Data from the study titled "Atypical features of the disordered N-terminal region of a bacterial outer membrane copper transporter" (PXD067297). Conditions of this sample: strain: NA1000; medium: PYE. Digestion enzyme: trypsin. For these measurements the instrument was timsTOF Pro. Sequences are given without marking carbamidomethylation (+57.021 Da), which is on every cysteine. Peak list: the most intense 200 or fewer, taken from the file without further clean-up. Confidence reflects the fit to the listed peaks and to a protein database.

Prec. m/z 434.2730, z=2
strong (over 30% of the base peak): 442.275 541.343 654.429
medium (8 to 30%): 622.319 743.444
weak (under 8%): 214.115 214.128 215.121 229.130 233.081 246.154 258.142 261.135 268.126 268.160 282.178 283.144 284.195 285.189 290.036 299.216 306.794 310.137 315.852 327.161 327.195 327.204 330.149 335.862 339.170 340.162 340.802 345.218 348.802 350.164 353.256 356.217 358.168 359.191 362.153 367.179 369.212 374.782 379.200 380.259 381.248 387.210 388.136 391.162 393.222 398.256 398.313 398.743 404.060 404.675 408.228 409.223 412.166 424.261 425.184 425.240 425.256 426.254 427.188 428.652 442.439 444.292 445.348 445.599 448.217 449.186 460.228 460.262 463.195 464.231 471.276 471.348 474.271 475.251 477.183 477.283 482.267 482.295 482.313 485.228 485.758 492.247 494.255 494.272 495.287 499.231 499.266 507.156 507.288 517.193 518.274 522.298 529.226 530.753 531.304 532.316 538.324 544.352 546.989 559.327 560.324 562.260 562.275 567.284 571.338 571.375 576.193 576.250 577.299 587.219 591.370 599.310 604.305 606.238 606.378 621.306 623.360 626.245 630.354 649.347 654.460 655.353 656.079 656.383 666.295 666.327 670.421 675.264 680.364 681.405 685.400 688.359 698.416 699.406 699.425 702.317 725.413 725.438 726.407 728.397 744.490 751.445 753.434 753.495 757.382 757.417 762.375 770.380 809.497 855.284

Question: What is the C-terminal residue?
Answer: Arginine, symbol R.

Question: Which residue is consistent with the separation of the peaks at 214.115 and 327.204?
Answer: Observed 113.089, residue mass 113.084, matched to leucine or isoleucine (L/I).

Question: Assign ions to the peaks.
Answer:
442.275  y4
541.343  y5
654.429  y6
327.204  b4
214.115  b3
246.154  y2
425.256  y4-NH3
345.218  y3
229.130  y2-NH3
424.261  y4-H2O
753.495  y7

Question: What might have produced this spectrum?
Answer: GGVLVPVAR, probability 99%